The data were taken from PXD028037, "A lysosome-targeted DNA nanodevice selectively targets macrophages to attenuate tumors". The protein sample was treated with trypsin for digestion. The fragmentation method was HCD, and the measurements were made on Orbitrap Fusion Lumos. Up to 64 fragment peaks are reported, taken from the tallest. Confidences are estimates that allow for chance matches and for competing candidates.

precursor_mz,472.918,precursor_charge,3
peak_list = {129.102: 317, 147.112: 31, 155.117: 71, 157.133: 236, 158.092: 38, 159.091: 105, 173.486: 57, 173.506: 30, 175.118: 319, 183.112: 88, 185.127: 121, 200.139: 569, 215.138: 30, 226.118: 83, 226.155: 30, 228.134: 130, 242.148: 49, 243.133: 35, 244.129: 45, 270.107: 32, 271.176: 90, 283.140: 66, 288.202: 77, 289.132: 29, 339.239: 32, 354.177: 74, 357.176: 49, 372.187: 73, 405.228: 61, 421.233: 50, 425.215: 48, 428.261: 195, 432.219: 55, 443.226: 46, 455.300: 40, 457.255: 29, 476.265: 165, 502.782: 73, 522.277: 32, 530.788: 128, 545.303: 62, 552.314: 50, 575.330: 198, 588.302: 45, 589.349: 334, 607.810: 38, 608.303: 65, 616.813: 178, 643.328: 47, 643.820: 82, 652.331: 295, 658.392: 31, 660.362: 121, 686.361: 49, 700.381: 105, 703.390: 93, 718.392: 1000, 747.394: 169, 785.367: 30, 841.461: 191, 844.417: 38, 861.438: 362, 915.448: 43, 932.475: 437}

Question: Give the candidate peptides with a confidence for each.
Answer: LAGDKANSWWLR, 99%

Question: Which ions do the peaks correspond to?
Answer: 200.14 [int. KA]; 932.48 [y7]; 861.44 [y6]; 175.12 [y1]; 652.33 [y11^2]; 157.13 [a2]; 616.81 [y10^2]; 747.39 [y5]; 530.79 [y8^2]; 660.36 [y4]; 185.13 [b2]; 159.09 [imm(W)]; 271.18 [y2-17]; 643.82 [y11-17^2]; 288.20 [y2]; 372.19 [int. AGDK]; 608.30 [y10-17^2]; 357.18 [b4]; 242.15 [b3]; 588.30 [y9^2]; 244.13 [int. DK]; 915.45 [y7-17]; 158.09 [y1-17]; 607.81 [y10-18^2]; 844.42 [y6-17]; 522.28 [y8-17^2]; 457.26 [y3-17]
Looks chimeric with: NIELAVMR, charge 2, m/z 473.26; its peaks: 228.13 [b2]; 405.23 [y3]; 476.27 [y4]; 589.35 [y5]; 718.39 [y6]